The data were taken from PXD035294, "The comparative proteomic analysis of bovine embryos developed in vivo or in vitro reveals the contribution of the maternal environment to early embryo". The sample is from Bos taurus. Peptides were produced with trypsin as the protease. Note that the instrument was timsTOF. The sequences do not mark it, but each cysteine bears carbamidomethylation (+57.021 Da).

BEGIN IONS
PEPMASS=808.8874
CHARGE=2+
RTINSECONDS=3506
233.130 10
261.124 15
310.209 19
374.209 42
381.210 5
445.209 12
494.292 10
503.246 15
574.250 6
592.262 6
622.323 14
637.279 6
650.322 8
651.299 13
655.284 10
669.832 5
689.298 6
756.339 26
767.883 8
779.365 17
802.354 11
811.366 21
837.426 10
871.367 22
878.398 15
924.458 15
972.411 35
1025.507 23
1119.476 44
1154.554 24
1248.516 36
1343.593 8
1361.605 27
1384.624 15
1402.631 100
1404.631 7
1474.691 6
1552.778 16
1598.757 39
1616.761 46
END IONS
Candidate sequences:
1) TITM(ox)ETSDDLLFSK [0.99]
PTMs: oxidation on M4 | Molecular formula: C69H113N15O27S | Mass error: -3.0 ppm | Share of listed intensity explained: 37% | Cleavages seen: 8 of 13 | Source protein: DnaJ heat shock protein family (Hsp40) member C13 (DNAJC13, A0AAA9SZH0) | Position in protein: 1460-1473 | Species: Bos taurus | Order taken from the database: T1-I2, D8-L10, F12-K14
Labelled peaks:
y(3)	381.210
b(4)-H2O	445.209
y(4)	494.292
b(5)-H2O	574.250
b(5)	592.262
y(11)^2	651.299
y(7)	837.426
y(8)	924.458
y(9)	1025.507
y(10)	1154.554
y(12)-H2O	1384.624
y(12)	1402.631
prec	1616.761